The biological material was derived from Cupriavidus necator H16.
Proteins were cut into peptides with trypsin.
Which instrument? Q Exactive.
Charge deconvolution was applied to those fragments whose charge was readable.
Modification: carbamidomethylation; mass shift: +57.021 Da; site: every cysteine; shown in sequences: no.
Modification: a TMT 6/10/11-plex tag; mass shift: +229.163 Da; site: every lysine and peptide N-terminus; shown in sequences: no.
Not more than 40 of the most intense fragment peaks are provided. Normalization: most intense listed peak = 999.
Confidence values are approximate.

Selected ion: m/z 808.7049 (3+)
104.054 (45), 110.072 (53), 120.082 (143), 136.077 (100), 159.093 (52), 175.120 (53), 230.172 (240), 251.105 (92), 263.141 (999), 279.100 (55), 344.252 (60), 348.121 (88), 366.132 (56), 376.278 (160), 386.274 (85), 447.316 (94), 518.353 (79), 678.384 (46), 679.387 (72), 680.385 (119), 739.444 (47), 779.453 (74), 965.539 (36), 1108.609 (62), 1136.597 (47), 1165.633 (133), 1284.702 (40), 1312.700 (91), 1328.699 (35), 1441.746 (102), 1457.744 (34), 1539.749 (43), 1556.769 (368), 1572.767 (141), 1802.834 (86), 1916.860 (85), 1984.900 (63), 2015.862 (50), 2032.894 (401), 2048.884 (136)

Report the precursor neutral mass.
2423.093 Da, the result of (m/z minus 1.00728) times 3.

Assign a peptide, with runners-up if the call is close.
RPQQPASNGFEDM(+15.99)DDDIPF (99%)

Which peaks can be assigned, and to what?
263.14 y2 | 386.27 b1 | 739.44 b4 | 1108.61 b8 | 1165.63 b9 | 1312.70 b10 | 1441.75 b11 | 1556.77 b12 | 2048.88 b16 | 1539.75 b12-NH3 | 1984.90 b16-CH4SO | 1284.70 a10 | 104.05 M immonium | 120.08 F immonium | 230.17 intact tag

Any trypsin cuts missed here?
None.